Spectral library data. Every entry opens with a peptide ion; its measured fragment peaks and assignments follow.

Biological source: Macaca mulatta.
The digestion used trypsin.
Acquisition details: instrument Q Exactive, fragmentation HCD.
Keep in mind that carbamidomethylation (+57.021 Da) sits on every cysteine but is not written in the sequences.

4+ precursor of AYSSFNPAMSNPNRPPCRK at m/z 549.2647
104.053 9 imm(M)
120.081 38 imm(F)
129.102 8 y1-18
136.076 100 imm(Y)
141.102 6 int. PA-28
147.077 4
147.113 5 y1
169.097 7 int. PA
171.113 6
199.108 3
202.082 3 int. SN
207.113 78 a2
214.118 4
217.097 3 b2-18
235.107 22 b2
262.119 14 int. FN
276.163 6
276.686 3
304.129 14 b3-18
322.138 6 b3
391.160 5 b4-18
436.182 4 int. SSFN
448.729 6
460.288 3
463.683 8
492.694 4
499.750 5
508.924 12 y13^3+
512.778 32 y8^2+
535.585 5
536.624 10
541.267 4
542.626 4
569.794 8 y9^2+
572.261 5
613.315 29 y10^2+
614.788 15
634.275 11
635.269 5
637.326 3
642.298 3
652.271 10 b6-18
653.264 5 b6-17
657.347 6 y5
670.289 10 b6
670.826 4
678.833 55 y11^2+
698.831 9
700.325 4
714.353 11 y12^2+
735.326 7
738.376 4
747.364 5
753.875 3 y13-18^2+
754.370 7 y13-17^2+
755.855 4
762.879 58 y13^2+
819.902 13 y14^2+
884.440 3 y15-18^2+
893.432 3 y15^2+
894.426 5
898.383 6
901.435 5
942.918 3
Estimated confidence: confident, 99%

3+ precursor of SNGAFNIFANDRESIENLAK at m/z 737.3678
104.053 7
105.066 8
115.051 10
120.081 67 imm(F)
129.102 37 y1-18
130.086 29 y1-17
136.076 66
147.113 42 y1
157.061 20
159.091 16
167.045 8
174.087 6 a2
185.056 18 b2-17
198.087 18
200.139 26 y2-18
202.082 80 b2
215.138 6
218.150 28 y2
222.093 8
228.133 6 int. NI
241.093 23 b3-18
242.077 20 b3-17
259.104 71 b3
262.118 18 int. FN
267.115 27
285.119 70
295.109 17
302.145 6 a4
309.472 6
312.131 19 b4-18
313.114 28 b4-17
330.141 18 b4
445.279 8 y4
486.235 6
529.203 7
530.288 6 y9^2+
589.268 7
606.269 6
645.318 9
680.344 32 y12^2+
731.693 7 precursor-17^3+
745.362 7 y13-17^2+
753.880 100 y13^2+
755.375 7
759.369 6
796.735 6
810.420 62 y14^2+
839.385 6
858.927 6 y15-17^2+
859.420 9
867.443 66 y15^2+
926.023 6
932.455 9
940.979 83 y16^2+
946.469 8
954.495 7
976.498 24 y17^2+
1005.010 50 y18^2+
1059.557 7
1067.508 8
1091.203 8
1091.517 8
1360.659 7
1703.704 7
Estimated confidence: confident, 99%

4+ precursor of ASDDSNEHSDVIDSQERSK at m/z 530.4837
110.072 60 imm(H)
113.071 44
129.103 50 y1-18
130.087 27 y1-17
131.082 100 a2
133.043 32
139.050 43
141.066 19 b2-18
143.082 18
147.113 35 y1
157.062 27
159.076 84 b2
175.072 28 int. SD-28
185.056 31 int. SD-18
203.066 55 int. SD
230.059 16
231.061 23 int. DD
235.119 33
244.165 40
275.125 31
301.097 21
367.693 75 y6^2+
390.246 17 y3
407.199 61
418.185 25
425.208 19 y7^2+
452.704 25
453.202 29
460.701 18
461.755 28
463.690 18
489.517 24
495.195 44
495.856 32
519.288 24 y4
577.603 28 y15^3+
578.272 22
580.177 21
592.242 24
615.944 48 y16^3+
616.611 24
627.757 18
632.308 24 y11^2+
648.617 17
648.946 30
654.282 52 y17^3+
671.183 41
677.302 16
677.626 25
683.301 42 y18^3+
683.621 33
683.966 24
700.844 41 y12^2+
721.312 17
734.377 48 y6
785.435 31
816.392 20
849.402 85 y7
865.905 24 y15^2+
900.295 20
923.907 18
962.480 22 y8
999.367 22
1086.401 19
Estimated confidence: confident, 99%

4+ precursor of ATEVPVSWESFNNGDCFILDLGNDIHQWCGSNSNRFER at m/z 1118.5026
100.076 6
102.055 11 imm(E)
120.081 18 imm(F)
145.097 8 a2
155.081 32 b2-18
169.134 17 int. VP-28
173.092 27 b2
175.119 6 y1
183.113 6
197.128 12 int. VP
201.124 8 int. EV-28
229.119 9 int. EV
231.097 5 int. TE
246.123 4 int. SW-28
266.150 4 int. PVS-18
274.118 5 int. SW
284.124 100 b3-18
284.160 17 int. PVS
302.135 84 b3
330.165 5 int. TEV
355.197 4
373.208 30 a4
383.192 11 b4-18
401.203 37 b4
498.258 9 b5
533.755 5 y9^2+
597.324 10 b6
599.282 11 int. PVSWE
613.771 5 y10^2+
684.354 6 b7
686.311 4 int. PVSWES
706.808 14 y11^2+
730.667 5 y18^3+
770.834 10 y12^2+
807.036 5
839.368 9 y13^2+
895.910 18 y14^2+
953.417 7 y15^2+
1004.765 4
1010.442 5 y16^2+
1018.699 11
1018.948 13
1038.957 22 y17^2+
1095.498 29 y18^2+
1129.489 5
1152.498 4
1153.016 24 y19^2+
1158.518 15
1158.824 10
1201.525 11
1209.558 30 y20^2+
1263.203 6 y31^3+
1266.101 11 y21^2+
1267.083 10
1286.877 4
1292.228 4 y32^3+
1292.548 14
1340.123 7
1351.913 9
1357.584 24 y34^3+
1419.651 8 y23^2+
1505.655 6 y25^2+
1506.680 7
1620.193 8
Estimated confidence: confident, 99%